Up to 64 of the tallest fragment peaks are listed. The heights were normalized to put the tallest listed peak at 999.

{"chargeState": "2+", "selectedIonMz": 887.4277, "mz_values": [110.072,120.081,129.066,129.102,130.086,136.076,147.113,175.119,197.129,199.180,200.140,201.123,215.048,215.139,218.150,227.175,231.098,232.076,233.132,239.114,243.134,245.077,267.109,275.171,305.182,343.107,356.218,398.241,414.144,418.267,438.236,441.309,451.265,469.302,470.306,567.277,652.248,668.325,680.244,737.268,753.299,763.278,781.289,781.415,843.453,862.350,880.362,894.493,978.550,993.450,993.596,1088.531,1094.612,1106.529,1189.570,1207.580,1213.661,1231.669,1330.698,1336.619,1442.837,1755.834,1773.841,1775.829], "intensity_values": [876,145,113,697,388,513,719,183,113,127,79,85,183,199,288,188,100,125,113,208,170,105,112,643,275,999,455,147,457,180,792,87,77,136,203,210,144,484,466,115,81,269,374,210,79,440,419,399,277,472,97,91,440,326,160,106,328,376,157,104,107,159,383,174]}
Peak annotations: Imm-H 110.072, internal GA 129.066, y(1)-H2O 129.102, y(1)-NH3 130.086, Imm-Y 136.076, y(1) 147.113, internal IT-H2O 197.129, internal LI-CO 199.180, y(2)-H2O 200.140, y(2)-NH3 201.123, b(2) 215.048, internal IT 215.139, y(2) 218.150, internal LI 227.175, internal TE 231.098, internal HT 239.114, internal EH 267.109, y(3) 275.171, b(3) 343.107, b(4) 414.144, y(4) 438.236, internal HTVL 451.265, y(5) 567.277, a(6) 652.248, y(6) 668.325, b(6) 680.244, a(7) 753.299, b(7)-H2O 763.278, b(7) 781.289, y(7) 781.415, b(8)-H2O 862.350, b(8) 880.362, y(8) 894.493, b(9) 993.450, y(10) 1094.612, b(10) 1106.529, b(11)-H2O 1189.570, b(11) 1207.580, y(11)-H2O 1213.661, y(11) 1231.669, b(12) 1336.619, precursor 1773.841
Proposed peptide: C[Pyro-carbamidomethyl]AQAEHTVLITEYGAK (prob. 75%)
Precursor neutral mass: 1772.841 Da

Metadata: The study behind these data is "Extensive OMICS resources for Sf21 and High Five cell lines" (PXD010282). Species in the dataset: Spodoptera frugiperda and Trichoplusia ni. The sample: strain: Sf21; material: cells; extract: tryptic peptides, high pH reversed-phase prefractionated; method: MaxQuant Andromeda peak list, HCD FTMS. Digested with trypsin. Fragment peaks have been charge-reduced to 1+ wherever their charge could be determined.